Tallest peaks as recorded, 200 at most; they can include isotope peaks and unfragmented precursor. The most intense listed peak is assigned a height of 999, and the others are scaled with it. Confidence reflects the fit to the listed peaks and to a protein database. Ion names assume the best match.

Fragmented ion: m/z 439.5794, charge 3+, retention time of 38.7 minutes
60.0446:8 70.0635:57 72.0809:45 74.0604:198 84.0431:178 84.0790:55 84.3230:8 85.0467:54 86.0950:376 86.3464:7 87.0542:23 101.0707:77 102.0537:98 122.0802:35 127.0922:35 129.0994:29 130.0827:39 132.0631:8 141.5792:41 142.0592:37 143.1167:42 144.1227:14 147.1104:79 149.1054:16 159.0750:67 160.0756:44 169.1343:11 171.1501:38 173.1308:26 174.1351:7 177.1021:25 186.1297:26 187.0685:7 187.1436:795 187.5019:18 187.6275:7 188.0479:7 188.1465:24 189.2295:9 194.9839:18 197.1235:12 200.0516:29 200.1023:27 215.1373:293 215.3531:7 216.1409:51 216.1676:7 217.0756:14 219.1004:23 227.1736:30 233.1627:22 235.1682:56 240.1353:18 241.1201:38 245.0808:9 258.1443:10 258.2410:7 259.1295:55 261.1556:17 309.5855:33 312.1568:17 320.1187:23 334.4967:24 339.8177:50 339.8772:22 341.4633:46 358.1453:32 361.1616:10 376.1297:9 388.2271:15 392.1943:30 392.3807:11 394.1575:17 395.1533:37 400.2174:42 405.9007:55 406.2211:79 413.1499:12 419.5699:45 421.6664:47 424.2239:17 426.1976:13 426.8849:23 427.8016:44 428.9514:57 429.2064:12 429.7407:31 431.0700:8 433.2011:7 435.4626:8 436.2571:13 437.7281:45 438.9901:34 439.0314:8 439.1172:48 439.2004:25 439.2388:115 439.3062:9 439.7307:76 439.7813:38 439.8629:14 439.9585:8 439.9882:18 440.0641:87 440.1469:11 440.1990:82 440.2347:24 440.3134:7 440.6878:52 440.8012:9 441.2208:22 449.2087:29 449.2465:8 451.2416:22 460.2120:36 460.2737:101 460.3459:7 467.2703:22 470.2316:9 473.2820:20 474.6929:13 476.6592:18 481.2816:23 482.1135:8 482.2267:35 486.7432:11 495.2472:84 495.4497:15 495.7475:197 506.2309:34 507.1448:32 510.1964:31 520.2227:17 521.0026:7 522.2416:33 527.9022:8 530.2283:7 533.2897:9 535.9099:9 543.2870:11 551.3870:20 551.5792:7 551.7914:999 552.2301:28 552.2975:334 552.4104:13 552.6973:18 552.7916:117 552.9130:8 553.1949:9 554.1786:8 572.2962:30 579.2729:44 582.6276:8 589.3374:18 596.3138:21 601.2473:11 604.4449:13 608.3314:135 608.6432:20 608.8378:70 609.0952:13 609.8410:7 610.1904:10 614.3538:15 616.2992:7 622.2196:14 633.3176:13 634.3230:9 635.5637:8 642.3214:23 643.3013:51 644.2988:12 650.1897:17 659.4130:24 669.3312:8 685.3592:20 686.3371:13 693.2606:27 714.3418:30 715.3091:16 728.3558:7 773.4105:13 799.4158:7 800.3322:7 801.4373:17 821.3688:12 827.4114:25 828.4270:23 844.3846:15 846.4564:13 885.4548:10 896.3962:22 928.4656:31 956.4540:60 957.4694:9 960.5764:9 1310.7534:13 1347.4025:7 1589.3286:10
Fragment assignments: y1 +K (147.11); y1(2+) (74.06); y4 +ALE (460.27); y7(2+) +REE (437.73); y8(2+) +D (495.25); y9(2+) +I (551.79); y10(2+) +L (608.33); b2 +TL (215.14); b8 (928.47); y2-H2O (258.14); y2-NH3 (259.13); y5-NH3 (572.30); b2-H2O (197.12); a2 (187.14); internal LI (227.17); Imm-E-H2O (84.04); Imm-K-NH3 (84.08); Imm-L/I (86.10); Imm-E (102.05); b2 13C (216.14); y9(2+) 13C (552.30); y10(2+) 13C (608.84)
Top candidate: TLIDREEALEK [fairly high, 90%]
Modifications: none
Chemical formula: C56H97N15O21
Intensity explained: 48%
Cleavages seen: 7 of 10
Protein match: Threonine--tRNA ligase (thrS, I3R5H0)
Organism: Haloferax mediterranei
Precursor neutral mass: 1315.716 Da
Order not shown by the fragments: R5-E7, L9-E10

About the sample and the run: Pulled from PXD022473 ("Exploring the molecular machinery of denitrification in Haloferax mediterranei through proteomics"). The sample was sourced from Haloferax mediterranei ATCC 33500. The sample: strain: R-4 (ATCC 33500); material: membrane fraction (detergent micelles); genotype: wild type; treatment: anaerobic with 50 mM nitrate (denitrifying); time: 6 days anaerobic incubation; medium: 20% salt water with 0.5% yeast extract; extract: Triton X-100 solubilised membrane proteins; method: reversed-phase peptide LC, positive ESI QTOF, Auto MS/MS. Proteins were subjected to digestion with trypsin. Precursor fragmentation: CID.